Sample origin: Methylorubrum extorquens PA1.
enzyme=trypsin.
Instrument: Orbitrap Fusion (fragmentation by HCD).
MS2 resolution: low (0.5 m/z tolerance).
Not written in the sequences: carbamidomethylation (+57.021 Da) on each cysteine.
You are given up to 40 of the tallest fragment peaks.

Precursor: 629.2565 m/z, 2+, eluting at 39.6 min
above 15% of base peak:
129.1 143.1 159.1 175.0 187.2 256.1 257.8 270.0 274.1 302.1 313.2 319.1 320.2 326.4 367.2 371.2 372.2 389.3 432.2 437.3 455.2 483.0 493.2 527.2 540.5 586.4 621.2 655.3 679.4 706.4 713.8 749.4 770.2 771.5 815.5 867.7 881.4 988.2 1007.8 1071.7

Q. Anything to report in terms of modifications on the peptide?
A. Yes. Reportable: oxidation on M8.

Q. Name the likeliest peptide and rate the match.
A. DASDVDDM[Oxidation]AFR (99%)

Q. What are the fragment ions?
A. y1 at 175.0; y4 at 540.5; y5 at 655.3; y6 at 770.2; y9 at 1071.7; b2 at 187.2; b3 at 274.1; b4 at 389.3; b3-H2O at 256.1; b4-H2O at 371.2; a2 at 159.1